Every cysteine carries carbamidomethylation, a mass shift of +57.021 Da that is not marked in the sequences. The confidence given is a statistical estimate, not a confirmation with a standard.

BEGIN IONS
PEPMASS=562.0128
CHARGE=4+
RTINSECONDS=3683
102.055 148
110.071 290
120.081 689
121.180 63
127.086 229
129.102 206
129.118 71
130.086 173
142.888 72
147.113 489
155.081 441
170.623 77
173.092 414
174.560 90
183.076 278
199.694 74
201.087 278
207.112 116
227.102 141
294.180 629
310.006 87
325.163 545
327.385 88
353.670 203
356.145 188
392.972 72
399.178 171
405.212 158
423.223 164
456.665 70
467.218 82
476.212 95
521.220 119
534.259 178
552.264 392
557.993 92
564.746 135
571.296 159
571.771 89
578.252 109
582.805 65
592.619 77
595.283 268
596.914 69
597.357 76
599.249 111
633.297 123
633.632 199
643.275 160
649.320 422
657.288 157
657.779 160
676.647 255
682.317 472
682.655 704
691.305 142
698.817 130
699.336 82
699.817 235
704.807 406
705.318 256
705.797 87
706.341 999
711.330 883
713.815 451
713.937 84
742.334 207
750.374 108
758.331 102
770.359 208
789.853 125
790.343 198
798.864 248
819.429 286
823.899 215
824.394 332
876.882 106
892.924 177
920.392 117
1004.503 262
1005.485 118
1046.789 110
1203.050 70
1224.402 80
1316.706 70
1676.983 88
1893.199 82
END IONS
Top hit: [Acetyl]-ASFNHFDKDHGGALGPEEFK (99%)
Elemental formula: C101H141N27O32
Precursor mass error: -0.7 ppm
Backbone bonds with an ion: 13 of 19
Protein match: Alpha-actinin-4 (ACTN4, O43707)
Observed mass: 2244.022 Da
Stretches of unproven order: F6-H10, G11-A13
What each peak is: 147.113 [y1], 294.180 [y2], 423.223 [y3], 552.264 [y4], 649.320 [y5], 325.163 [y5^2], 706.341 [y6], 353.670 [y6^2], 819.429 [y7], 1004.503 [y10], 823.899 [y15^2], 595.283 [y16^3], 633.297 [y17^3], 682.317 [y18^3], 711.330 [y19^3], 201.087 [b2], 599.249 [b5], 713.815 [b13^2], 476.212 [b13^3], 770.359 [b14^2], 798.864 [b15^2], 129.102 [y1-18], 130.086 [y1-17], 405.212 [y3-18], 534.259 [y4-18], 183.076 [b2-18], 704.807 [b13-18^2], 789.853 [b15-18^2], 790.343 [b15-17^2], 173.092 [a2], 127.086 [int GP-28], 155.081 [int GP], 227.102 [int PE], 356.145 [int PEE], 399.178 [int FNH], 102.055 [imm(E)], 110.071 [imm(H)], 120.081 [imm(F)], 633.632 [y17^3 M+1], 682.655 [y18^3 M+1], 824.394 [y15^2 M+1]

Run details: Source organism: Homo sapiens. The peptides result from digestion with trypsin. Fragmentation technique: HCD.